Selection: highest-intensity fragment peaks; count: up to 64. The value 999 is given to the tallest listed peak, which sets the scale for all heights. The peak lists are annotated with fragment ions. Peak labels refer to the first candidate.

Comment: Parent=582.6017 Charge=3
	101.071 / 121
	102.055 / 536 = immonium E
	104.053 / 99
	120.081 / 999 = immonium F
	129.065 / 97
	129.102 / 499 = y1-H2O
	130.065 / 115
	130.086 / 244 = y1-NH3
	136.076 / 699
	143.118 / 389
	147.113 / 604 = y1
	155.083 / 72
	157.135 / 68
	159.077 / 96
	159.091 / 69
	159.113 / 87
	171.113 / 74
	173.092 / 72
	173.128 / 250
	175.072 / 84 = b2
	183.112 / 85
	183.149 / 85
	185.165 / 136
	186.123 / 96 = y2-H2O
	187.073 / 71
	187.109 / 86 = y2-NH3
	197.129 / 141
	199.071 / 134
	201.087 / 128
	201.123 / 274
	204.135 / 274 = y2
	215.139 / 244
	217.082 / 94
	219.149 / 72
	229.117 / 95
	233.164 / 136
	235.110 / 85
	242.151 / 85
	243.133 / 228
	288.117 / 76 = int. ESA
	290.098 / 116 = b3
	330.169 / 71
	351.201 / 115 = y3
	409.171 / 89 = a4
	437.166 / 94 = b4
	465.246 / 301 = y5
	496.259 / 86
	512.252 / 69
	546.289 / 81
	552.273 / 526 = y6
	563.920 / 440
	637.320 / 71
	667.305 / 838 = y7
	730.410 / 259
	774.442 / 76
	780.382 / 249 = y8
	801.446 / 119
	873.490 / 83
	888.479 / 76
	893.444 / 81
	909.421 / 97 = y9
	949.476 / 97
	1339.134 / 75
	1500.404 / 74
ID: SSDFLESAELDSGGFGK [99%]
Mods: none; Calculated monoisotopic mass: 1744.7792 Da; Error: +2.3 ppm; Intensity explained: 49%; Bond coverage: 11 of 16; Protein match: Receptor-interacting serine/threonine-protein kinase 1 (RIPK1, Q13546); Organism: Homo sapiens; Neutral mass: 1744.783 Da; Order not fixed by the main ion series: L5-A8

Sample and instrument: The sample material stems from Homo sapiens. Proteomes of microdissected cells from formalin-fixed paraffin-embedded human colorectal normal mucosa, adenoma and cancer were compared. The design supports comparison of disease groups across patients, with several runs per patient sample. Experimental condition: material: colorectal tissue, microdissected cells (FFPE); clinical group: cancer. Digestion of the proteins employed trypsin. Fragmentation technique: HCD.